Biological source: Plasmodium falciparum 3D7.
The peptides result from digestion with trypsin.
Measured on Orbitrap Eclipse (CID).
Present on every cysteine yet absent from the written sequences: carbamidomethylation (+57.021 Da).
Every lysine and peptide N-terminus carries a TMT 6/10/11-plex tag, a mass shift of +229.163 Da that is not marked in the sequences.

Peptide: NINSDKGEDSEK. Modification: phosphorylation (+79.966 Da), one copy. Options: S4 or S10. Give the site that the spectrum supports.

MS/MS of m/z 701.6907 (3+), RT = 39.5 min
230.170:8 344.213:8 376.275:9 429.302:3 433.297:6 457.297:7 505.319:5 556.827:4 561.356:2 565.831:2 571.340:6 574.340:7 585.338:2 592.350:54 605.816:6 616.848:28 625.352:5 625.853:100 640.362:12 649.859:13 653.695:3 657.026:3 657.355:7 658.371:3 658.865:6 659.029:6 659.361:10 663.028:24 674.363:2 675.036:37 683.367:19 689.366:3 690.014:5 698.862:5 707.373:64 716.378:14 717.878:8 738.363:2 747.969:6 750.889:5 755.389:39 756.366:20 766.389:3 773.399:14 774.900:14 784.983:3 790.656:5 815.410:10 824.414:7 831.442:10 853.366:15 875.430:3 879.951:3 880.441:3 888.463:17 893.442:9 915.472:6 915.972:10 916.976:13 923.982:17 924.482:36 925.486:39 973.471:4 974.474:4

The evidence from y3 at 592.350, y7 2+ at 625.853 and y8 2+ at 683.367 fits S4 and not S10. So it is S4: NINS(+79.97)DKGEDSEK.

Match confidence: high
Assignments:
625.853	y7 2+
707.373	y4
592.350	y3
755.389	b5-H3PO4
616.848	y7-H2O 2+
756.366	b9 2+
683.367	y8 2+
853.366	b5
774.900	y10-H3PO4 2+
649.859	b8-H3PO4 2+
640.362	b4-H3PO4
831.442	y11-H3PO4 2+
815.410	b11-H3PO4 2+
659.361	internal-DKGE
893.442	y6
376.275	y1
344.213	b1
717.878	y9-H3PO4 2+
230.170	tag ion
457.297	b2
574.340	y3-H2O
571.340	b3
605.816	b6 2+
750.889	b10-H3PO4 2+
505.319	y2
556.827	b6-H3PO4 2+
689.366	y4-H2O
429.302	a2
875.430	y6-H2O
674.363	y8-H2O 2+
585.338	b7-H3PO4 2+